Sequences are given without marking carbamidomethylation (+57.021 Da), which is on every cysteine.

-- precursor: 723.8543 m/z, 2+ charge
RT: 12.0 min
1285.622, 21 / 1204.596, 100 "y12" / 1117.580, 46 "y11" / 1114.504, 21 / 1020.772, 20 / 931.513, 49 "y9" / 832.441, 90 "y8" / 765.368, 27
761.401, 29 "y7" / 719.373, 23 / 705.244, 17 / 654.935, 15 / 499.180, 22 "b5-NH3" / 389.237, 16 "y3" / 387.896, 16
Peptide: NQSGEVAATAEELK (prob. 0.90)
Modifications: none
Chemical formula: C59H99N17O25
Precursor error: -4.0 ppm
Share of listed intensity explained: 69%
Cleavages seen: 6 of 13
Observed mass: 1445.694 Da
Order taken from the database: N1-Q2, G4-E5, A8-E11, E12-K14

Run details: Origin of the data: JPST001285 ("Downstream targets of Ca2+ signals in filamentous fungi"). Recorded for this sample: organism: Aspergillus nidulans. For digestion, trypsin was used. Tandem mass spectra were obtained on Q Exactive by means of HCD fragmentation.